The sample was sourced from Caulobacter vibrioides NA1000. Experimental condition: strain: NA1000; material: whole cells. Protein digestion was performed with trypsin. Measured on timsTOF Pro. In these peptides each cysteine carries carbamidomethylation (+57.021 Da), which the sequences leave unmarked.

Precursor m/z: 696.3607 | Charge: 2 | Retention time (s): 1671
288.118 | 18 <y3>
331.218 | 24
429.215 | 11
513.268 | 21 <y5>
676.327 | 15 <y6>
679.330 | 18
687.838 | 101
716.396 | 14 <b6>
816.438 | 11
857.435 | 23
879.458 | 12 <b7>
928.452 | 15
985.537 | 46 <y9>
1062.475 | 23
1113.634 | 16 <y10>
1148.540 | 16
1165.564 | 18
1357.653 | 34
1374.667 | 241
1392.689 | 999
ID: DYKPIVYPKPDG
P(correct): 90%
Modifications: none | Monoisotopic mass: 1390.7133 Da | Precursor mass error: -4.6 ppm | Backbone bonds with an ion: 5 of 11 | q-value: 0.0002 | Protein: Electron transfer flavoprotein-ubiquinone oxidoreductase (fzeA, A0A0H3C7Z9) | Position in protein: 442-453 | Protein's organism: Caulobacter vibrioides | Specificity: one end was not made by the enzyme | Order taken from the database: D1-Y2, P4-V6, P8-K9, P10-G12